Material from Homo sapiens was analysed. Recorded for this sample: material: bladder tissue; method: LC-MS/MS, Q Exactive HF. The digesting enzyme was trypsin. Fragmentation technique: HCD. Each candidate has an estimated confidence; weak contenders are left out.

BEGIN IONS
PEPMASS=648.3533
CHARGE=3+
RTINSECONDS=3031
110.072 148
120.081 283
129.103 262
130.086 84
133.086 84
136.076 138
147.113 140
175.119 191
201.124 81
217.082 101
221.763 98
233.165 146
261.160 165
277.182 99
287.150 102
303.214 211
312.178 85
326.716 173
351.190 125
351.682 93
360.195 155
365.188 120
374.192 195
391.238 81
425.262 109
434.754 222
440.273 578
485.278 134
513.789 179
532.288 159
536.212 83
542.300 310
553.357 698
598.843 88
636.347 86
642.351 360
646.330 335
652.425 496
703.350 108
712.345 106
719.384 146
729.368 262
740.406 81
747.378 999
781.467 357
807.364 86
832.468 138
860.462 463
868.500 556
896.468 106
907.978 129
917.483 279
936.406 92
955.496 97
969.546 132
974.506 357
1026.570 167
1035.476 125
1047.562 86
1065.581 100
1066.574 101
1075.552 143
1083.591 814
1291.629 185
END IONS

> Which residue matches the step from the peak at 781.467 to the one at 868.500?
The residue matching the gap of 87.033 is serine (S), residue mass 87.032.

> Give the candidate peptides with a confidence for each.
- FRLDNTLGGTSEVIHRK 0.99

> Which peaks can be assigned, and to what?
147.113: y(1)+, 303.214: y(2)+, 440.273: y(3)+, 553.357: y(4)+, 277.182: y(4)++, 652.425: y(5)+, 326.716: y(5)++, 781.467: y(6)+, 391.238: y(6)++, 868.500: y(7)+, 434.754: y(7)++, 969.546: y(8)+, 485.278: y(8)++, 1026.570: y(9)+, 513.789: y(9)++, 1083.591: y(10)+, 542.300: y(10)++, 598.843: y(11)++, 532.288: b(4)+, 646.330: b(5)+, 747.378: b(6)+, 374.192: b(6)++, 860.462: b(7)+, 917.483: b(8)+, 974.506: b(9)+, 1075.552: b(10)+, 1291.629: b(12)+, 129.103: y(1)-H2O+, 130.086: y(1)-NH3+, 1065.581: y(10)-H2O+, 1066.574: y(10)-NH3+, 287.150: b(2)-NH3+, 729.368: b(6)-H2O+, 365.188: b(6)-H2O++, 719.384: a(6)+, 832.468: a(7)+, 1047.562: a(10)+, 642.351: parent-H2O+++, 217.082: int. SE, 110.072: immonium H, 120.081: immonium F